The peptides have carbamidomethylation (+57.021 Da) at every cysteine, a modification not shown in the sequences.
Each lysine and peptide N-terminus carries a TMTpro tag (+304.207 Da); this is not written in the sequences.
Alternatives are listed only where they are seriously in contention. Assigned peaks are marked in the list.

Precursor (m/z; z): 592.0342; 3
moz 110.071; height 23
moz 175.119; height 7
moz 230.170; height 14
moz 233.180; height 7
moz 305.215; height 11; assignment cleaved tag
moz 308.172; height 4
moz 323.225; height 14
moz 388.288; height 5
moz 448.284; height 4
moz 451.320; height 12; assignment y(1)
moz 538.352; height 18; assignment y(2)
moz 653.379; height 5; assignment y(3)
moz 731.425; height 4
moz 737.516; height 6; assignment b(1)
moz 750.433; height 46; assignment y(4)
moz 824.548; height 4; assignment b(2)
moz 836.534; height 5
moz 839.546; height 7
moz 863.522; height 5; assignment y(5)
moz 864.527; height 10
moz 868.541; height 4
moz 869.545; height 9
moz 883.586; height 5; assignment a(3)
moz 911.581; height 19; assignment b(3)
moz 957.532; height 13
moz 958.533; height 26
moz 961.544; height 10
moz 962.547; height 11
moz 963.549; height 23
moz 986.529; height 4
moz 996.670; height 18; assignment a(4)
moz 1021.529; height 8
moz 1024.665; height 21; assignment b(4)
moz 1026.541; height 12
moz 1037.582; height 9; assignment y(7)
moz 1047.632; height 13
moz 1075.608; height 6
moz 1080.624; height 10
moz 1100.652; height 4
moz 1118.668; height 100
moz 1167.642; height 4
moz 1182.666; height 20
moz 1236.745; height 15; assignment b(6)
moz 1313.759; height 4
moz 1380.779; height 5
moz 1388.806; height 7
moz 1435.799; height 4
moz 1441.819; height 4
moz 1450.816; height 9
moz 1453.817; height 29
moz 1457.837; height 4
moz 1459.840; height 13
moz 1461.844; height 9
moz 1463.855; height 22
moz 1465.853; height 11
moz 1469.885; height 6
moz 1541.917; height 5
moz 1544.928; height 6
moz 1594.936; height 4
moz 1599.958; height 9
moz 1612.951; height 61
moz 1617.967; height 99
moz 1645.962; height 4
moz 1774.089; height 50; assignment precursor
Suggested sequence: KSSLPN(+0.98)SK (almost certain)
Modified residues: deamidation on N6
Molecular formula: C60[13C]21H139N13[15N]6O23
Calculated monoisotopic mass: 1773.0818 Da
Precursor error: -0.6 ppm
Intensity explained: 26%
Bond coverage: 7 of 7
From protein: protein-tyrosine-phosphatase (Ptprd, A0ABK0LD14)
Protein's organism: Rattus norvegicus
Order not fixed by the main ion series: none

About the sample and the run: Taxon: Rattus norvegicus. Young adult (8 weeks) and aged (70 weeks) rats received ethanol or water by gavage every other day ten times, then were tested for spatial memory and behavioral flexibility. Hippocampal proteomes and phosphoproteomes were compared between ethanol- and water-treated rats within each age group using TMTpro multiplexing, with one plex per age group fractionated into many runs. Sample details: material: hippocampus; time: young adult (8 weeks old at start); tmt mix: ethanol gavage and water gavage rats; fraction: 12. Digestion protease: trypsin. Data acquired on Q Exactive HF.